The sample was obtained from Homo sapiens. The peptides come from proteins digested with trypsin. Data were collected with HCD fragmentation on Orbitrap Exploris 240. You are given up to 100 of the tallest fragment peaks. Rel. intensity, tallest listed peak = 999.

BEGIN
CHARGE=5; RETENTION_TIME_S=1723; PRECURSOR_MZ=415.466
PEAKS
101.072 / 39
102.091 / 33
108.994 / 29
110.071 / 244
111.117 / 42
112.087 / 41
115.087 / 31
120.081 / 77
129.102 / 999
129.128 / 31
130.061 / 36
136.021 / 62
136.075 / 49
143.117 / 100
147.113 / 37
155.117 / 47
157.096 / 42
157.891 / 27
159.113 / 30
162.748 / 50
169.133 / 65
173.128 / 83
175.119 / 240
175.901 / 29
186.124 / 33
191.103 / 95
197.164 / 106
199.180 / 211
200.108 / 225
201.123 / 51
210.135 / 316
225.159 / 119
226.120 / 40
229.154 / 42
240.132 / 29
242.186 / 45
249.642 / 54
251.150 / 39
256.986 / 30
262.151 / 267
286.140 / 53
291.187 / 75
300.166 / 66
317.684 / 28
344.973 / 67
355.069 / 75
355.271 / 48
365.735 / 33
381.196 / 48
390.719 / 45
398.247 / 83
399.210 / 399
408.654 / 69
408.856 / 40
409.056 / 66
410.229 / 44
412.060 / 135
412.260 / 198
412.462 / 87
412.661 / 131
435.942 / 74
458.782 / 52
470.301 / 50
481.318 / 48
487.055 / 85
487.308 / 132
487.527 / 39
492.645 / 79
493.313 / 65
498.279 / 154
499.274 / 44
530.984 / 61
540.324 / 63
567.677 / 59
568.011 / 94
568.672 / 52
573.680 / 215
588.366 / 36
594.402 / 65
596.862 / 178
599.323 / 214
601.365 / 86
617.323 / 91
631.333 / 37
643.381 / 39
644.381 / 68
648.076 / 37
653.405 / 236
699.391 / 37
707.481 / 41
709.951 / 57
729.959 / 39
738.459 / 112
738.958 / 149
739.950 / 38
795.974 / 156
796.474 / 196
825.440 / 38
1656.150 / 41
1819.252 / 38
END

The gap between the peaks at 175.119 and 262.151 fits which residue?
The spacing comes out at 87.032. That corresponds to serine (S), residue mass 87.032.

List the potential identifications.
1. KLIKDGLIIRKPVTVHSR (firm)

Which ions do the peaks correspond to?
* 110.071 = immonium H
* 112.087 = immonium R-17
* 169.133 = b3-18^2
* 173.128 = int(VT-28)
* 175.119 = y1
* 191.103 = y3-18^2
* 200.108 = y3^2
* 201.123 = int(VT)
* 225.159 = b2-17
* 242.186 = b2
* 249.642 = y4^2
* 262.151 = y2
* 286.140 = int(DGL)
* 291.187 = b5-17^2
* 300.166 = y5^2
* 355.271 = b3
* 381.196 = y3-18
* 398.247 = y10^3
* 399.210 = y3
* 412.060 = precursor-17^5
* 412.260 = precursor-17^5+i
* 412.462 = precursor-17^5+2i
* 412.661 = precursor-17^5+3i
* 435.942 = y11^3
* 492.645 = y13^3
* 498.279 = y4
* 530.984 = y14^3
* 540.324 = y9^2
* 573.680 = y15^3
* 596.862 = y10^2
* 599.323 = y5
* 653.405 = y11^2
* 709.951 = y12^2
* 738.459 = y13^2
* 738.958 = y13^2+i
* 795.974 = y14^2
* 796.474 = y14^2+i

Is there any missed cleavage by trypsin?
Missed cleavages: 3; C-terminal to K1, K4 and R10.